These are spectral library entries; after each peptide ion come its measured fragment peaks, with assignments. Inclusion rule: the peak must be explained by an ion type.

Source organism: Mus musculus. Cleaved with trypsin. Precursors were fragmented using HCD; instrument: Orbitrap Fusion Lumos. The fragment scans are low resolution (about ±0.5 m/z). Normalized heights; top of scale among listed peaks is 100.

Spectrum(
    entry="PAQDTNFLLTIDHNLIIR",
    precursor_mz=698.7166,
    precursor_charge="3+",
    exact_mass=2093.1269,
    mass=np.array([169.12, 175.18, 288.20, 297.26, 383.46, 401.27, 412.19, 514.35, 547.71, 604.56, 627.30, 628.39, 629.41, 661.07, 734.67, 757.35, 765.48, 766.53, 774.34, 775.34, 791.55, 842.32, 880.51, 881.49, 887.42, 890.61, 899.72, 963.78, 993.60, 994.60, 999.33, 1094.66, 1095.65, 1207.73, 1208.73, 1320.87, 1321.82]),
    height=np.array([47, 32, 14, 27, 27, 16, 21, 18, 22, 29, 26, 46, 18, 24, 20, 16, 80, 39, 36, 15, 37, 20, 80, 44, 16, 21, 33, 17, 47, 27, 30, 100, 61, 73, 46, 30, 24]),
    ion=["b(2)", "y(1)", "y(2)", "b(3)", "y(6)^2+", "y(3)", "b(4)", "y(4)", "y(9)^2+", "y(10)^2+", "b(6)", "y(5)", "y(5) M+1", "y(11)^2+", "y(12)^2+", "b(7)-NH3", "y(6)", "y(6) M+1", "b(7)", "b(7) M+1", "y(13)^2+", "y(14)^2+", "y(7)", "y(7) M+1", "b(8)", "y(15)-H2O^2+", "y(15)^2+", "y(16)^2+", "y(8)", "y(8) M+1", "y(17)^2+", "y(9)", "y(9) M+1", "y(10)", "y(10) M+1", "y(11)", "y(11) M+1"]
)
P(correct): 99%

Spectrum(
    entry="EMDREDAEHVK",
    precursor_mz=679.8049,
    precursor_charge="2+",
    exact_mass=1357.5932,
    mass=np.array([129.09, 147.17, 228.17, 233.07, 246.20, 383.28, 384.23, 492.43, 512.29, 548.31, 557.36, 583.30, 584.39, 615.63, 661.41, 671.08, 758.38, 776.33, 777.39, 829.40, 847.35, 848.53, 948.41, 958.38, 976.40, 977.39, 1085.51, 1095.43, 1113.45, 1114.51, 1184.48]),
    height=np.array([7, 11, 3, 3, 20, 11, 2, 11, 2, 15, 100, 11, 3, 17, 5, 38, 3, 19, 6, 2, 10, 2, 9, 7, 88, 31, 7, 3, 30, 8, 4]),
    ion=["y(1)-H2O", "y(1)", "y(2)-H2O", "a(2)", "y(2)", "y(3)", "y(3) M+1", "y(8)^2+", "y(4)", "b(9)-H2O^2+", "b(9)^2+", "y(5)", "y(5) M+1", "y(10)^2+", "b(5)", "precursor-H2O^2+", "b(6)-H2O", "b(6)", "b(6) M+1", "b(7)-H2O", "b(7)", "b(7) M+1", "a(8)", "b(8)-H2O", "b(8)", "b(8) M+1", "a(9)", "b(9)-H2O", "b(9)", "b(9) M+1", "a(10)"]
)
P(correct): 99%

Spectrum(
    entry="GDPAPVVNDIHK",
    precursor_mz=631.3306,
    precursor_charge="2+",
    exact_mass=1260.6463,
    mass=np.array([129.13, 147.14, 173.13, 266.19, 270.10, 284.22, 313.19, 341.18, 397.33, 452.40, 461.44, 496.95, 512.37, 545.40, 626.31, 627.28, 707.38, 725.39, 726.44, 824.53, 825.47, 903.50, 921.52, 922.51, 992.52, 993.44, 1089.59]),
    height=np.array([10, 11, 8, 9, 32, 19, 10, 18, 12, 10, 80, 6, 5, 11, 15, 4, 5, 29, 11, 16, 4, 7, 100, 40, 10, 5, 4]),
    ion=["y(1)-H2O", "y(1)", "b(2)", "y(2)-H2O", "b(3)", "y(2)", "a(4)", "b(4)", "y(3)", "y(8)-H2O^2+", "y(8)^2+", "y(9)^2+", "y(4)", "y(10)^2+", "y(5)", "y(5) M+1", "y(6)-H2O", "y(6)", "y(6) M+1", "y(7)", "y(7) M+1", "y(8)-H2O", "y(8)", "y(8) M+1", "y(9)", "y(9) M+1", "y(10)"]
)
P(correct): 99%